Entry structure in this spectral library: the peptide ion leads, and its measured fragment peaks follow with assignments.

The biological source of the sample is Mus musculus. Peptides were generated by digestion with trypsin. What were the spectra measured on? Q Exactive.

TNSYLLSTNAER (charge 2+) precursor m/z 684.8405
113.035|5 129.066|15 136.076|20[imm Y] 145.109|11
158.092|8[y1-NH3] 171.076|10 175.119|46[y1] 181.061|6
188.103|6[a2] 198.087|5[b2-H2O] 199.071|9[b2-NH3] 199.181|4
202.082|6[internal NS] 216.098|63[b2] 218.162|4 223.108|18[internal SY-CO]
246.157|5 249.160|6 251.102|14[internal SY] 258.108|4
268.092|11 269.124|4 275.135|4[a3] 285.119|46[b3-H2O]
286.103|8[b3-NH3] 287.135|8[y2-NH3] 291.215|8 303.130|32[b3]
304.161|4[y2] 320.123|5 340.145|5 341.018|6
346.175|5[internal SYL-H2O] 347.135|7[internal NSY-H2O] 355.070|4 358.172|6[y3-NH3]
359.028|6 364.186|7[internal SYL] 365.145|9[internal NSY] 374.167|6[internal STNA]
375.198|7[y3] 403.161|12 420.187|8 421.171|22
439.217|6 448.182|8[b4-H2O] 472.214|9[y4-NH3] 477.296|5
489.240|12[y4] 534.257|4 590.290|17[y5] 659.310|6[y6-H2O]
660.294|5[y6-NH3] 677.321|86[y6] 772.395|7[y7-H2O] 773.381|5[y7-NH3]
790.405|100[y7] 885.479|5[y8-H2O] 903.489|71[y8] 962.494|5
1066.553|28[y9] 1135.573|4[y10-H2O] 1153.585|36[y10] 1223.571|6
Probability correct: 99%

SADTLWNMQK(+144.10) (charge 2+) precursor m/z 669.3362
131.082|46[a2] 141.102|4 145.108|10[tag ion] 145.113|4
159.076|56[b2] 159.092|35[imm W] 169.134|5 171.076|6
187.144|17[internal TL-CO] 189.087|12[internal DT-CO] 197.128|4[internal TL-H2O] 199.071|17[internal DT-H2O]
199.144|9 215.139|6[internal TL] 217.082|39[internal DT] 218.096|4[internal NM-CO]
227.139|13 228.182|10 246.090|4[internal NM] 256.093|4[b3-H2O]
270.108|11[internal ADT-H2O] 272.175|4[internal LW-CO] 274.103|36[b3] 284.103|10
284.160|10 288.119|9[internal ADT] 291.215|78[y1] 300.171|7[internal LW]
301.129|17[internal WN] 312.155|13[internal DTL-H2O] 329.145|4 330.130|4
330.165|5[internal DTL] 339.129|7 342.165|12 355.197|4
357.140|45[b4-H2O] 375.151|39[b4] 399.187|4 401.264|25[y2-H2O]
402.246|46[y2-NH3] 414.212|5[internal LWN] 419.274|42[y2] 425.202|8
432.170|7[internal WNM] 442.229|12 443.210|6 452.213|7
460.240|9[a5] 470.224|10[b5-H2O] 488.235|7[b5] 515.279|6
550.314|70[y3] 560.299|7 630.302|4 647.331|24[y4-NH3]
664.357|85[y4] 674.314|4[b6] 675.324|11 832.424|4
833.411|25[y5-NH3] 850.437|100[y5] 963.521|17[y6] 1064.567|5[y7]
Probability correct: 99%